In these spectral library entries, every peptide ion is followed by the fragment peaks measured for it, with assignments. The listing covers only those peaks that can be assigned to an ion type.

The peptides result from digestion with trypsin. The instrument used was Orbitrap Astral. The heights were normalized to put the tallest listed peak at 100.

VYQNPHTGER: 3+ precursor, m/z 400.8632
110.071 9 immonium H
136.075 100 immonium Y
175.119 17 y1
181.097 15 y3++
235.144 32 a2
292.129 25 int. YQ
300.148 21 y5++
339.669 17 y6-H2O++
348.674 22 y6++
460.720 14 y8-H2O++
461.211 27 y8-NH3++
462.231 20 y4
551.255 9 y9++
551.760 12 y9++ isotope
599.289 14 y5
696.341 55 y6
810.384 16 y7
Confidence: 0.99